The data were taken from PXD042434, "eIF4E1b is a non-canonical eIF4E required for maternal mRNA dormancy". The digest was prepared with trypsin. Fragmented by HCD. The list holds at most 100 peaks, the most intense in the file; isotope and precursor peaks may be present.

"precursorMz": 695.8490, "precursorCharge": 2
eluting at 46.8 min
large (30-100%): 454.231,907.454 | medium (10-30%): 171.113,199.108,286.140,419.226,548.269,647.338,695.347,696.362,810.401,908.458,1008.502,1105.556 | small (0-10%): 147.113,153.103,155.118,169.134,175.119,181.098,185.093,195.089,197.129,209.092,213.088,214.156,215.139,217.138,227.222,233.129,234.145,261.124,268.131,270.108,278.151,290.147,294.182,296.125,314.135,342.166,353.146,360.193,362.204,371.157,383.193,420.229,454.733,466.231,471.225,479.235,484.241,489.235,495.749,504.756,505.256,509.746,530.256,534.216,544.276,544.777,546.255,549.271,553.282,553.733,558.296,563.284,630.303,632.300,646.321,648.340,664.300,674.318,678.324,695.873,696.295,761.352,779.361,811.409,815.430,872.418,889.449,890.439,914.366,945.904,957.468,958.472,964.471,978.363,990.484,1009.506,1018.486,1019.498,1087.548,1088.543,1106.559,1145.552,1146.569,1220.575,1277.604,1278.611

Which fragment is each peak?
y1 147.113, y2 234.145, y3 362.204, y4 419.226, y5 548.269, y6 647.338, y7 810.401, y8 907.454, y8++ 454.231, y9 1008.502, y9++ 504.756, y10 1105.556, y10++ 553.282, y11 1220.575, y12 1277.604, b2 171.113, b3 286.140, b4 383.193, b5 484.241, y5-H2O 530.256, y8-H2O 889.449, y9-H2O 990.484, y9-H2O++ 495.749, y10-H2O 1087.548, y10-H2O++ 544.276, b2-H2O 153.103, b3-H2O 268.131, b5-H2O 466.231, b6-H2O 563.284, int. PT-H2O 181.098, int. DP-CO 185.093, int. PT 199.108, int. DP 213.088, int. PY-CO 233.129, int. PY 261.124, int. GDP 270.108, int. DPT-H2O 296.125, int. DPT 314.135, int. PYV 360.193, int. GDPT 371.157, int. PYVE 489.235, int. PYVEG 546.255, int. PTPYV 558.296, int. PYVEGQ 674.318, y4 M+1 420.229, y8++ M+1 454.733, y9++ M+1 505.256, y10-H2O++ M+1 544.777, y5 M+1 549.271, y6 M+1 648.340, y7 M+1 811.409, y8 M+1 908.458, y9 M+1 1009.506, y10-H2O M+1 1088.543, y10 M+1 1106.559, y12 M+1 1278.611

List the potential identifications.
IGDPTPYVEGQSK
Conf.: 0.99

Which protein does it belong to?
Replication protein A 70 kDa DNA-binding subunit (rpa1, Q6NY74), residues 111 to 123.

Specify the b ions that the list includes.
b2, b3, b4 and b5.

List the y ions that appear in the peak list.
y1, y2, y3, y4, y5, y6, y7, y8, y9, y10, y11 and y12.